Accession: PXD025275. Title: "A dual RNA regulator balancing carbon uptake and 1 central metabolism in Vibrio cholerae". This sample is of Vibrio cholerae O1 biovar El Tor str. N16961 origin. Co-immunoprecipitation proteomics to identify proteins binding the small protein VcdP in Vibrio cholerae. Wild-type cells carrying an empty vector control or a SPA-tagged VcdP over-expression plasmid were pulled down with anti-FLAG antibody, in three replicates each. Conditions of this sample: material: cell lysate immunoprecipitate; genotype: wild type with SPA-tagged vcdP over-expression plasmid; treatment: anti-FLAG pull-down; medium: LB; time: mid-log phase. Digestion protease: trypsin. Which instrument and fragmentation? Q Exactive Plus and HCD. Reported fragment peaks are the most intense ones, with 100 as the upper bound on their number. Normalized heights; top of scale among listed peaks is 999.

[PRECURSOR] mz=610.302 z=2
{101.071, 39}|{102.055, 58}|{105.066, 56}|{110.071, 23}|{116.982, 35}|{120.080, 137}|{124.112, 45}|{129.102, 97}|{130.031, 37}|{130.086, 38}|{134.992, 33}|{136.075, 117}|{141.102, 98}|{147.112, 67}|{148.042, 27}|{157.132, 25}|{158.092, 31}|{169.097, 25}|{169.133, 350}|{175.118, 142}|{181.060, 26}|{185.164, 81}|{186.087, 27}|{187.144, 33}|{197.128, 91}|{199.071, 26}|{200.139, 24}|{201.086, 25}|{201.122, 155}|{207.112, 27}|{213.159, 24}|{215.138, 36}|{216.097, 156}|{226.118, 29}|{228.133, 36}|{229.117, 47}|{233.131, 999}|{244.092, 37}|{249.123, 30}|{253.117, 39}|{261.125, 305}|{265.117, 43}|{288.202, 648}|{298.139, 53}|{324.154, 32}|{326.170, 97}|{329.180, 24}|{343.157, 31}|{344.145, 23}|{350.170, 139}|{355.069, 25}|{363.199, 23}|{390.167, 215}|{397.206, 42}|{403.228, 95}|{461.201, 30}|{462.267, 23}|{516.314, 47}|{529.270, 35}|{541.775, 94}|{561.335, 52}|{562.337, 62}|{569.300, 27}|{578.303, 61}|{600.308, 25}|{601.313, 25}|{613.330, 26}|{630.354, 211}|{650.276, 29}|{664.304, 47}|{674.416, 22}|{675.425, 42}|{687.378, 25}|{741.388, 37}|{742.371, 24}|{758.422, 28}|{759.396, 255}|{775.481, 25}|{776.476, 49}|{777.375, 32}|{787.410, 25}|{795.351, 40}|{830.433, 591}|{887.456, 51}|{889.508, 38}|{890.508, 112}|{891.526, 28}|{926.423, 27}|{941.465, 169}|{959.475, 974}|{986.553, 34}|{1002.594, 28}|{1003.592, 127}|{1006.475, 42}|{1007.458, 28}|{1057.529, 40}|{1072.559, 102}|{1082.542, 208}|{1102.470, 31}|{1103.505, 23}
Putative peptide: M[+15.9949]IEAENIDLR
P(correct): 0.99
Intensity explained: 62%; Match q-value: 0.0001; From protein: Translation initiation factor IF-2 (infB, Q9KU80); Residues: 765-774; Taxon: Vibrio cholerae; Measured neutral mass: 1218.589 Da
Fragment annotation: 175.118 is y1, 288.202 is y2, 403.228 is y3, 516.314 is y4, 630.354 is y5, 759.396 is y6, 830.433 is y7, 959.475 is y8, 1072.559 is y9, 261.125 is b2, 390.167 is b3, 461.201 is b4, 158.092 is y1-NH3, 613.330 is y5-NH3, 741.388 is y6-H2O, 742.371 is y6-NH3, 941.465 is y8-H2O, 197.128 is b2-CH4SO, 326.170 is b3-CH4SO, 397.206 is b4-CH4SO, 233.131 is a2, 578.303 is precursor-CH4SO(2+), 200.139 is int. NI-CO, 201.086 is int. EA, 201.122 is int. ID-CO, 216.097 is int. EN-CO, 228.133 is int. NI, 229.117 is int. ID, 244.092 is int. EN, 343.157 is int. NID, 102.055 is immonium E